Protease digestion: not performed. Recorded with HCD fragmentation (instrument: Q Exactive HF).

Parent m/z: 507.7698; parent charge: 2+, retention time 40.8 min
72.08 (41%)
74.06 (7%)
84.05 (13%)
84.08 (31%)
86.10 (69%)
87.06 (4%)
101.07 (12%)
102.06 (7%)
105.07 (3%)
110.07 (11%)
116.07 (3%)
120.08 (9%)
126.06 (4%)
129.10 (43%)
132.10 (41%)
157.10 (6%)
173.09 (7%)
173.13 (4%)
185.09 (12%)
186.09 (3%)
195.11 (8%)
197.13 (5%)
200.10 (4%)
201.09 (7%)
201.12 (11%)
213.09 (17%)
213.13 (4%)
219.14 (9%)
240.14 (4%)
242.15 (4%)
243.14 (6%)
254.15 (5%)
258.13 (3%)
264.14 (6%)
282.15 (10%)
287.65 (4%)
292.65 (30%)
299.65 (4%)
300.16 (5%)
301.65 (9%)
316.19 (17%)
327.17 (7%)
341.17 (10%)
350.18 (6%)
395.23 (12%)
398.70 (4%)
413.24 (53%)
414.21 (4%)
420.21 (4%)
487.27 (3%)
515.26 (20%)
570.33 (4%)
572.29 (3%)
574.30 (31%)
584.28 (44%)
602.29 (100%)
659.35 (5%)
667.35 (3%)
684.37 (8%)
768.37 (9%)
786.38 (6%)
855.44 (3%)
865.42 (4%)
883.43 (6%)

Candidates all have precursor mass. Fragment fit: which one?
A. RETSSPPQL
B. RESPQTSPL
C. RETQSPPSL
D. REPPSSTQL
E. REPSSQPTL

C fits best. Tally of matched b and y ions: 2 for A, 6 for B, 11 for C, 2 for D and 2 for E.

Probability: 0.99
Matched peaks: y(1) (132.10) | y(2) (219.14) | y(3) (316.19) | y(4) (413.24) | b(4) (515.26) | b(4)++ (258.13) | b(5) (602.29) | b(5)++ (301.65) | b(6)++ (350.18) | b(7)++ (398.70) | b(8) (883.43) | y(2)-H2O (201.12) | y(4)-H2O (395.23) | b(5)-H2O (584.28) | b(5)-H2O++ (292.65) | b(6)-H2O++ (341.17) | b(8)-H2O (865.42) | a(4) (487.27) | a(5) (574.30) | a(8) (855.44) | int. SP-CO (157.10) | int. SP (185.09) | int. PP (195.11) | int. SPP-H2O (264.14) | int. SPP (282.15) | T immonium (74.06) | E-H2O immonium (84.05) | L/I immonium (86.10) | Q immonium (101.07) | E immonium (102.06)